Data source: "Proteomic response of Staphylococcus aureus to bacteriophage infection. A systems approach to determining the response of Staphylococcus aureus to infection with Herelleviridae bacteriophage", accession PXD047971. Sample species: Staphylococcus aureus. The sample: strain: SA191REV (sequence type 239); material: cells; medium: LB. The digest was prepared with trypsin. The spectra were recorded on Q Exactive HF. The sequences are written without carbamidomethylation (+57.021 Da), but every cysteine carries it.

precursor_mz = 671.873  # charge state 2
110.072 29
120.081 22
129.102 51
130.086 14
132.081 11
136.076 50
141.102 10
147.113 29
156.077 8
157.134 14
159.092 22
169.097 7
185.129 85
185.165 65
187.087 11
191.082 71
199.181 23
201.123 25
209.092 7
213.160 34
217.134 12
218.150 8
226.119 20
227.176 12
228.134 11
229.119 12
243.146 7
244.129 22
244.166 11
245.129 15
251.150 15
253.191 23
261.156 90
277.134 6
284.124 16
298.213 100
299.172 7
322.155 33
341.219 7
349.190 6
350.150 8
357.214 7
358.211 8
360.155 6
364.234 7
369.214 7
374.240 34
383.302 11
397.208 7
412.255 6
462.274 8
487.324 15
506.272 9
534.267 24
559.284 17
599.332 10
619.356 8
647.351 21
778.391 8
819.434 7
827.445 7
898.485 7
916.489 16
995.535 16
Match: VIVDPFISNNPK
Estimated probability: 99%
Chemical formula: C62H99N15O18 | Backbone bonds with an ion: 7 of 11 | Precursor neutral mass: 1341.731 Da | Order not shown by the fragments: V1-I2, V3-D4, F6-I7, S8-N9
Matched peaks: 120.081: imm F, 129.102: y1-H2O, 130.086: y1-NH3, 147.113: y1, 185.165: a2, 213.160: b2, 244.166: y2, 358.211: y3, 559.284: y5, 819.434: y7, 898.485: y8-H2O, 916.489: y8
Likely also present: YWPADIHLMAK (2+, m/z 672.84): 218.150: y2, 349.190: y3, 350.150: b2, 462.274: y4, 599.332: y5, 827.445: y7, 995.535: y9